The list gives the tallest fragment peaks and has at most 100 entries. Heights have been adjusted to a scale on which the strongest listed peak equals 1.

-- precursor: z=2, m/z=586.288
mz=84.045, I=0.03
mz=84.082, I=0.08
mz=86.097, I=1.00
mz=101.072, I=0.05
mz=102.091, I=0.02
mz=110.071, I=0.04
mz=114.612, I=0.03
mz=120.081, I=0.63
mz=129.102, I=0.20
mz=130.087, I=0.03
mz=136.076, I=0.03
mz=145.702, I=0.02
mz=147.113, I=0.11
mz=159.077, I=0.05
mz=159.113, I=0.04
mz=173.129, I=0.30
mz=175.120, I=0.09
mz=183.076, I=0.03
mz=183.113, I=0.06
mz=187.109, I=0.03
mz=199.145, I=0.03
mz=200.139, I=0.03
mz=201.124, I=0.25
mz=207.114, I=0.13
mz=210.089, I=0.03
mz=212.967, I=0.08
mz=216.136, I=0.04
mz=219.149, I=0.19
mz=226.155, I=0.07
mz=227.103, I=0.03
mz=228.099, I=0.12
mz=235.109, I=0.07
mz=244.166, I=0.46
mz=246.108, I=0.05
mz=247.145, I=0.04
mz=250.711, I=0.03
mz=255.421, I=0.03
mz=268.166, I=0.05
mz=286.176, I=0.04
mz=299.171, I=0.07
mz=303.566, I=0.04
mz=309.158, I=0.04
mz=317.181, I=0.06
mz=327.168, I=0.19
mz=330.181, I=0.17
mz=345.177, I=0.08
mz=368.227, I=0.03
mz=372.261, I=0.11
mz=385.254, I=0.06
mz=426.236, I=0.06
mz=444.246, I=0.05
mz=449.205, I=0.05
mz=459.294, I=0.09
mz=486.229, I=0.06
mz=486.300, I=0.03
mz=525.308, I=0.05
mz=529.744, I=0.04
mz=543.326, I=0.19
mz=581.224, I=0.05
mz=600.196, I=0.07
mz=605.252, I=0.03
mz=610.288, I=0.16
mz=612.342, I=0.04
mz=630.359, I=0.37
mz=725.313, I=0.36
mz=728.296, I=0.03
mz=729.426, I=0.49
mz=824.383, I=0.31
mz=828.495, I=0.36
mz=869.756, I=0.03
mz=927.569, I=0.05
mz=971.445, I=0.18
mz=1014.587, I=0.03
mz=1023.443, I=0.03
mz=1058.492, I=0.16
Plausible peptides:
1) ISFVDC[Trioxidation]SKPK, 90%
Calculated mass: 1170.5591 Da
Matched intensity: 60%
Observed mass: 1170.561 Da
Residues the ladder does not order: none
Identified fragments: K-NH3 immonium at 84.082 | L/I immonium at 86.097 | F immonium at 120.081 | y1-H2O at 129.102 | y1-NH3 at 130.087 | y1 at 147.113 | a2 at 173.129 | b2-H2O at 183.113 | b2 at 201.124 | int(SF-CO) at 207.114 | int(SK) at 216.136 | int(FV-CO) at 219.149 | y2-H2O at 226.155 | int(SF) at 235.109 | y2 at 244.166 | int(FV) at 247.145 | b3-H2O at 330.181 | y3 at 372.261 | int(SFVD) at 449.205 | y4 at 459.294 | y8(2+) at 486.229 | y9(2+) at 529.744 | y5 at 610.288 | y6 at 725.313 | y7 at 824.383 | y8 at 971.445 | y9 at 1058.492

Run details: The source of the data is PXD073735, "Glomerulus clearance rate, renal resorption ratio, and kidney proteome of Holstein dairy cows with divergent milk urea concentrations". Origin (species): Bos taurus. Recorded for this sample: strain: German Holstein; material: kidney cortex and medulla; medium: total mixed ration, 15% crude protein. The protease here was trypsin. Measurements were performed with Q Exactive HF as the instrument.